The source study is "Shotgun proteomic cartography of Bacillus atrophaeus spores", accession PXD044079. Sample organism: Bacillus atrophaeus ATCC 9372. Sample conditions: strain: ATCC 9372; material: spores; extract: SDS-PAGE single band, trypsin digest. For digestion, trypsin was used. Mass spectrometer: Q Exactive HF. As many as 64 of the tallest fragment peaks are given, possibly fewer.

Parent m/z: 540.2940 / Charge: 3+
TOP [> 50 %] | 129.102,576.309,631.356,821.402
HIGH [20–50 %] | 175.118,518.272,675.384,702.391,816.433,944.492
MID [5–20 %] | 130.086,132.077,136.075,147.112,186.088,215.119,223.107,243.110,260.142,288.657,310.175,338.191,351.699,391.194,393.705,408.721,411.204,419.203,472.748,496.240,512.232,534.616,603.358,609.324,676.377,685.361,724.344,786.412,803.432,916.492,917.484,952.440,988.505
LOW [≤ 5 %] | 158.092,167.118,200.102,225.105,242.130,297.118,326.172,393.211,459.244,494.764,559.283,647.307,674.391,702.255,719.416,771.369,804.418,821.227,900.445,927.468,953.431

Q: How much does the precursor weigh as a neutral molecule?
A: 1617.860 Da, i.e. (m/z − 1.00728) × 3.

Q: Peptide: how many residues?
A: A total of 14 residues.

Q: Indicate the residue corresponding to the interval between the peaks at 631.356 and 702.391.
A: It works out to 71.035, which fits alanine (A) (residue mass 71.037).

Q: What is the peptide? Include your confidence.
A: RFDVIANQVGKTDR
Match confidence: high, 99%

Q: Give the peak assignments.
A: 175.118: y1, 391.194: y3, 576.309: y5, 288.657: y5++, 675.384: y6, 338.191: y6++, 803.432: y7, 917.484: y8, 459.244: y8++, 988.505: y9, 494.764: y9++, 419.203: b3, 518.272: b4, 631.356: b5, 702.391: b6, 351.699: b6++, 816.433: b7, 408.721: b7++, 944.492: b8, 472.748: b8++, 158.092: y1-NH3, 559.283: y5-NH3, 786.412: y7-NH3, 393.211: y7-H2O++, 393.705: y7-NH3++, 900.445: y8-NH3, 685.361: b6-NH3, 927.468: b8-NH3, 603.358: a5, 916.492: a8, 534.616: prec-NH3+++, 186.088: int(AN), 243.110: int(NQ)

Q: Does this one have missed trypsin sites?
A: It contains 2, located after R1 and K11.

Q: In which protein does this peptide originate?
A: Cystine ABC transporter (Substrate-binding lipoprotein) (BATR1942_20480, A0ABM5M4V6), residues 105 to 118.

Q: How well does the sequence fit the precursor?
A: Expected m/z 540.2935; deviation +0.9 ppm.